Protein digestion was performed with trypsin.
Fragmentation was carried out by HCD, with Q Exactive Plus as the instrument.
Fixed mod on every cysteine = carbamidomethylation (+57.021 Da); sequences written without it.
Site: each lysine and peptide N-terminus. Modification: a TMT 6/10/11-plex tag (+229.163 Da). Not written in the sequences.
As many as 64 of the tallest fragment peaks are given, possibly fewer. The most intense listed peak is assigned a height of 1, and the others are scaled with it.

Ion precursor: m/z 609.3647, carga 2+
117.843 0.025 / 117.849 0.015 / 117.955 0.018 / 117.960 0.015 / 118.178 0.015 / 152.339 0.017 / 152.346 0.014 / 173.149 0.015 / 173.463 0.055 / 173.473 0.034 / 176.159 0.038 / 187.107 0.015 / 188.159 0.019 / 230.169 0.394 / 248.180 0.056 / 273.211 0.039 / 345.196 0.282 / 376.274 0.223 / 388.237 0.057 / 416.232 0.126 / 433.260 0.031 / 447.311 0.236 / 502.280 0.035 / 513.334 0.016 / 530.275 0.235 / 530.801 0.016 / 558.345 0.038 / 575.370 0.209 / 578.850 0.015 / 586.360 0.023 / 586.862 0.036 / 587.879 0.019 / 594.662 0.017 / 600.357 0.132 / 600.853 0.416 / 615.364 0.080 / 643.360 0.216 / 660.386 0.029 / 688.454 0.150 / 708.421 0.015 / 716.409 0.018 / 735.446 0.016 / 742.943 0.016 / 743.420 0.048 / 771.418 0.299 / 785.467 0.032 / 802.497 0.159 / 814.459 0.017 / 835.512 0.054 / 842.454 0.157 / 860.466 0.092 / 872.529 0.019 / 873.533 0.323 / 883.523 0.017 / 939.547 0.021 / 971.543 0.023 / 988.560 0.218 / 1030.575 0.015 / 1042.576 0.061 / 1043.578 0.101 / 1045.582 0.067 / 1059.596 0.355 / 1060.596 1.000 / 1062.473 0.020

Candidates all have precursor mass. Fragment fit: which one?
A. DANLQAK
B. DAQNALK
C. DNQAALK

DANLQAK (A).

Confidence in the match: very strong, 99%
What each peak is:
600.85 precursor-NH3^2+
230.17 intact tag
873.53 y6
771.42 b5
345.20 b1
447.31 y2
530.28 b3
376.27 y1
643.36 b4
575.37 y3
802.50 y5
842.45 b6
688.45 y4
600.36 precursor-H2O^2+
416.23 b2
615.36 a4
388.24 a2
743.42 a5
558.35 y3-NH3
502.28 a3
785.47 y5-NH3
814.46 a6